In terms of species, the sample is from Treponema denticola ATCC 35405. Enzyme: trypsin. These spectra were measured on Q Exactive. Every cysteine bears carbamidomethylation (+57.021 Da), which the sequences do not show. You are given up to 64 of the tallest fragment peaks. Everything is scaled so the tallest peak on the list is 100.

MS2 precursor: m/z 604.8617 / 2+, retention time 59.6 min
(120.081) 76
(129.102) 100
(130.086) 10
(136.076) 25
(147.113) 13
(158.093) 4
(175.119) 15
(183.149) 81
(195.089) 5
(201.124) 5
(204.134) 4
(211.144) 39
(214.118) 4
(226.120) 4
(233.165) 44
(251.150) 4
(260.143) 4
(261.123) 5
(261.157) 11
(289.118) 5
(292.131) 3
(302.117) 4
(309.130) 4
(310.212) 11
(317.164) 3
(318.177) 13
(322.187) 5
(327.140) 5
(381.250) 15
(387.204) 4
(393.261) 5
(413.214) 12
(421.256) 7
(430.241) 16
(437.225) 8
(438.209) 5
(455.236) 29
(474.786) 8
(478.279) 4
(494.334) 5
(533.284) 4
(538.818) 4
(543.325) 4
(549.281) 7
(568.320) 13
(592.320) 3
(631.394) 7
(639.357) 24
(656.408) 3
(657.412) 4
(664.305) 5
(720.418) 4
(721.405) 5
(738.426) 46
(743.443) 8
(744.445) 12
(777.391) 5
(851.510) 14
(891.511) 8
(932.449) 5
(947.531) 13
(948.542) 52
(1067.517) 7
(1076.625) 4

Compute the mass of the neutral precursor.
The value is 1207.709 Da, the product of (m/z − 1.00728) and 2.

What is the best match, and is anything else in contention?
#1 FLPIVALHGNK (secure, 99%)

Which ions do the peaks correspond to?
mz,ion
120.081,Imm-F
129.102,y1-H2O+
130.086,y1-NH3+
147.113,y1+
233.165,a2+
261.157,b2+
309.130,internal-HGN
310.212,internal-PIV
318.177,y3+
322.187,internal-ALH
381.250,internal-PIVA
421.256,internal-VALH
437.225,y4-H2O+
438.209,y4-NH3+
455.236,y4+
474.786,b9++
494.334,internal-PIVAL
568.320,y5+
631.394,internal-PIVALH
639.357,y6+
721.405,y7-NH3+
738.426,y7+
851.510,y8+
Probably co-isolated: MKGFSLLPGTR/2 at m/z 603.84, with y1+ 175.119, b2+ 260.143, b3+ 317.164, y4+ 430.241, y5+ 543.325, y6+ 656.408, y7+ 743.443, y9+ 947.531